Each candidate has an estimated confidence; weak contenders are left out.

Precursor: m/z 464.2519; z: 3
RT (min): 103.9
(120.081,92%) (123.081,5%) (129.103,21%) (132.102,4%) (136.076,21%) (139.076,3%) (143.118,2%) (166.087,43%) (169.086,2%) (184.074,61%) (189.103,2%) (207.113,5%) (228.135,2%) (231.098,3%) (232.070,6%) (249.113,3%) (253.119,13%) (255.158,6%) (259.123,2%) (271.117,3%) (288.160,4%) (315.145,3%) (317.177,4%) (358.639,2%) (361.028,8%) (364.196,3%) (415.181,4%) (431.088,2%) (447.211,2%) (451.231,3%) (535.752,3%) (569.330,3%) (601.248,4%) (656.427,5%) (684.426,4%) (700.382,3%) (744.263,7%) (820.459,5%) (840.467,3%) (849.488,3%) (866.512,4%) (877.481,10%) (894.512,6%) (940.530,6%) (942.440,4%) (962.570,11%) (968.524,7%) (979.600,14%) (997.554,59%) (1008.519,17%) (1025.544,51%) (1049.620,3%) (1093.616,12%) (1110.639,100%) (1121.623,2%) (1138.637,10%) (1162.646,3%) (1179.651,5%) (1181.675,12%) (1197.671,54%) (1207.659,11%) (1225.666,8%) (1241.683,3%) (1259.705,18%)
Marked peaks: {"imm F": 120.081, "y1+": 166.087, "y2+": 253.119, "b5++": 364.196, "b3+": 415.181, "b6+": 840.467, "a7+": 940.530, "b7+": 968.524, "a8+": 997.554, "b8-NH3+": 1008.519, "b8+": 1025.544, "a9+": 1110.639, "b9+": 1138.637, "y9+": 1162.646, "a10+": 1197.671, "b10-H2O+": 1207.659, "b10+": 1225.666, "y10-H2O+": 1241.683, "y10+": 1259.705}
Suggested sequence: MPWRRLQGISF (near certain)
Chemical formula: C64H99N19O14S
Explained intensity: 63%
Protein's organism: Homo sapiens
Observed mass: 1389.734 Da
Order not shown by the fragments: none

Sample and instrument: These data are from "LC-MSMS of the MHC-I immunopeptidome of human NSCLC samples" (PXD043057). Organism: Homo sapiens. Sample details: material: lung tumor tissue; clinical group: non-small cell lung carcinoma; extract: MHC class I immunoprecipitation (W6/32), eluted peptides. Digestion protocol: none (no protease). Instrument = orbitrap.